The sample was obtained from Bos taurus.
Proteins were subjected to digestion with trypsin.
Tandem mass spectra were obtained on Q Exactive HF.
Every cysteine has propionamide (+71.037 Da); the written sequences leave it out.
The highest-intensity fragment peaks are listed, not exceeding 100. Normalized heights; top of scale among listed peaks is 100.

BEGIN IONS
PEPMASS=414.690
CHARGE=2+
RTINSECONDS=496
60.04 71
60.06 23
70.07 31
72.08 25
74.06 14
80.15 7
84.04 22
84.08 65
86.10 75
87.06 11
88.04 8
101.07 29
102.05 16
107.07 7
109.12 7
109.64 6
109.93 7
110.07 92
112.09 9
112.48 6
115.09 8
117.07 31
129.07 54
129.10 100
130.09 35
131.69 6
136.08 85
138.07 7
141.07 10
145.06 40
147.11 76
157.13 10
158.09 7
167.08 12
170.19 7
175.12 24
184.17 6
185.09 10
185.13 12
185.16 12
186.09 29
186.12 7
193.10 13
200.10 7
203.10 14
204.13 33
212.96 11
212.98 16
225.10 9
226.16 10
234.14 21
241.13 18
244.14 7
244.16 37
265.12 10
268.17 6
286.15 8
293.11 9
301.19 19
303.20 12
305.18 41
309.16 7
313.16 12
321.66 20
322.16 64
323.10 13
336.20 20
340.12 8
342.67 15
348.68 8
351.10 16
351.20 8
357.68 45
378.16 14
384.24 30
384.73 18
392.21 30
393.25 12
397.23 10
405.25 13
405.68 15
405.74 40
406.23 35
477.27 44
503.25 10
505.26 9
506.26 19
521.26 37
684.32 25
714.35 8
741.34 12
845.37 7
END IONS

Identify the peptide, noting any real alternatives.
SGYESASK, 0.99

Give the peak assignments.
60.04: a_1, 84.04: imm E-H2O, 84.08: imm K-NH3, 102.05: imm E, 117.07: a_2, 129.10: y_1-H2O, 130.09: y_1-NH3, 136.08: imm Y, 145.06: b_2, 147.11: y_1, 234.14: y_2, 305.18: y_3, 342.67: y_6++, 392.21: y_4, 405.68: precursor-H2O++, 503.25: y_5-H2O, 521.26: y_5, 684.32: y_6, 741.34: y_7

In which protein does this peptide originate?
Dehydrogenase/reductase SDR family member 12 (DHRS12, A6QP05), residues 20 to 27.

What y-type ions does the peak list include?
y1, y2, y3, y4, y5, y6 and y7.

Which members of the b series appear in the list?
b2.

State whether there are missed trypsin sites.
Zero.